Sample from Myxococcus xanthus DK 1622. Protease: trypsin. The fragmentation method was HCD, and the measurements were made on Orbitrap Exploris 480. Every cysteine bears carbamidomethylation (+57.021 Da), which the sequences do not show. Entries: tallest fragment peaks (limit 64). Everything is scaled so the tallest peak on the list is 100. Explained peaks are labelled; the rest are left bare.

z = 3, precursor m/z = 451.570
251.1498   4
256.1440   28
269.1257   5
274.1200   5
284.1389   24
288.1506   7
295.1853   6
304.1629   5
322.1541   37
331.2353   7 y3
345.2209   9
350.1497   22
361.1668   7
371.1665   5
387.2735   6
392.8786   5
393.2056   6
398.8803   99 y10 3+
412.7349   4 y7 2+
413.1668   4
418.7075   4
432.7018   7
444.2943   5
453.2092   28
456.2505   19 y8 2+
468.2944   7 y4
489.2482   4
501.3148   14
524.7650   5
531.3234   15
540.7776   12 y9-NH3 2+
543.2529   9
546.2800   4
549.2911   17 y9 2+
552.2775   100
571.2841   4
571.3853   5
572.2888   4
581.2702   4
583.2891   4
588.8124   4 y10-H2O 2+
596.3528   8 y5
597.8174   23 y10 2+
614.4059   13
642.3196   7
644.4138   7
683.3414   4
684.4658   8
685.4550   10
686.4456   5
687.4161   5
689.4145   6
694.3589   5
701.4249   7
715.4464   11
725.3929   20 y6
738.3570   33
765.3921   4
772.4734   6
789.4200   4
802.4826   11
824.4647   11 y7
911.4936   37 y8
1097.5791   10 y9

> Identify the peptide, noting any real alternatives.
ASPWSVEQHLAK - 99%